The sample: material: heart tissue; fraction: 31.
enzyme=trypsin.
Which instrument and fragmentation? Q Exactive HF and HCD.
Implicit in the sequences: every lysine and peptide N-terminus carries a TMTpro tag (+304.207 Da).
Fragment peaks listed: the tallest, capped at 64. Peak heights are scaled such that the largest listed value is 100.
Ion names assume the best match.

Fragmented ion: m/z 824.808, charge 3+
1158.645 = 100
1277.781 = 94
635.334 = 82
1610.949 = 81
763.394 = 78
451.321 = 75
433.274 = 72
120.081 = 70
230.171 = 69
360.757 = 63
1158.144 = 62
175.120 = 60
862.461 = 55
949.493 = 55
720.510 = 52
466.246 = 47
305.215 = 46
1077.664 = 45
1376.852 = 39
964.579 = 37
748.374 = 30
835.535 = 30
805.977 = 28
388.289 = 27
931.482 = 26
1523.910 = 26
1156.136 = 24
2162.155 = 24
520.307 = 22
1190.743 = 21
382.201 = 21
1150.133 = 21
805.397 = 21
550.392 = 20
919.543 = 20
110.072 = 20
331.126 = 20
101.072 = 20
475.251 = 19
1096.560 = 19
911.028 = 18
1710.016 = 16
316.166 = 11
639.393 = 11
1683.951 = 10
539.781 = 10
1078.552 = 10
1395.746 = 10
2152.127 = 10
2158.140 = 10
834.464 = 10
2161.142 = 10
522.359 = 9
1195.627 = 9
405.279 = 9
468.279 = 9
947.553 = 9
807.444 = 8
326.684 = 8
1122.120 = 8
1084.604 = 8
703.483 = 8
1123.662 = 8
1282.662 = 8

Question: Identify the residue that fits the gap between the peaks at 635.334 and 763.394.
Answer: Observed difference: 128.060. Matching residue: glutamine (Q). Residue mass: 128.059.

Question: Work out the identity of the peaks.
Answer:
mz,ion
175.120,y1 +R
720.510,y3 +LK
360.757,y3++
835.535,y4 +D
964.579,y5 +E
1077.664,y6 +I
1190.743,y7 +L
1277.781,y8 +S
639.393,y8++
1376.852,y9 +V
1523.910,y10 +F
1610.949,y11 +S
805.977,y11++
1710.016,y12 +V
919.543,y13++ +Q
433.274,b1 +Q
520.307,b2 +S
635.334,b3 +D
763.394,b4 +Q
862.461,b5 +V
949.493,b6 +S
1096.560,b7 +F
1195.627,b8 +V
1282.662,b9 +S
1395.746,b10 +L
703.483,y3-NH3
947.553,y5-NH3
911.028,y13-NH3++
931.482,b6-H2O
1078.552,b7-H2O
405.279,a1
834.464,a5
331.126,internal SDQ
101.072,immonium Q
120.081,immonium F
305.215,tag ion

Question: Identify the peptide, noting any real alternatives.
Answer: QSDQVSFVSLIEDLKR
How sure: almost certain, 99%
Next best: -

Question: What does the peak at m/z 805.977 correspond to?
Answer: Ion: y11++. m/z: 805.977. Corresponds to the last 11 residues (SFVSLIEDLKR), charge 2+.

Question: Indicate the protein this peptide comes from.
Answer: Kinectin (Ktn1, Q61595), residues 789 to 804.

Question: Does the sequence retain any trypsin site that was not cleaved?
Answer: It contains 1, located after K15.